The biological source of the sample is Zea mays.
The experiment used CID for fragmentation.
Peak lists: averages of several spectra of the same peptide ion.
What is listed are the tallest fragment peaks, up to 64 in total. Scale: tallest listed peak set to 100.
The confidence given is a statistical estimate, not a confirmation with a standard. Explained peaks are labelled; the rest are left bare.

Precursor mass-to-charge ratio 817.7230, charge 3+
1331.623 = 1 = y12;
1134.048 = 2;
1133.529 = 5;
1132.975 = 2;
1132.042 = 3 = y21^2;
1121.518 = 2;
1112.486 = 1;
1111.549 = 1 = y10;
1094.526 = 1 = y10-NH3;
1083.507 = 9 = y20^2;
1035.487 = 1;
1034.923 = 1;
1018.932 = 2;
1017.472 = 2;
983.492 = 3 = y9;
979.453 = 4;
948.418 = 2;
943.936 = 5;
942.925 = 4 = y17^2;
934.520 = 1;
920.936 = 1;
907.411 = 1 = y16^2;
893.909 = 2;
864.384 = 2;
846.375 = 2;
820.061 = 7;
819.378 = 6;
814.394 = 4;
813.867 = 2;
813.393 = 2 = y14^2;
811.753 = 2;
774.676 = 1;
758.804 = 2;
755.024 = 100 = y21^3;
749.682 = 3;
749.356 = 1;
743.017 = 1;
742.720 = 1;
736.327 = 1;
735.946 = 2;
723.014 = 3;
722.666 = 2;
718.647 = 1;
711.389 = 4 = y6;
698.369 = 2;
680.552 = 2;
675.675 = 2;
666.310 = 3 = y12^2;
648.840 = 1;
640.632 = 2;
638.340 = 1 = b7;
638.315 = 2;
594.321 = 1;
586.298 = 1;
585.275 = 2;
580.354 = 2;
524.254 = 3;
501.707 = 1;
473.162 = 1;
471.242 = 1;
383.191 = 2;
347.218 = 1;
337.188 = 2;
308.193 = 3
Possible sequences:
  GMPPLAASTMYGYQGQSHQTGLR (prob. 90%)
Calculated mass: 2450.1471 Da
Order not fixed by the main ion series: G1-M2, P4-A6, S8-T9, M10-Y11, G12-Y13, G15-S17, H18-R23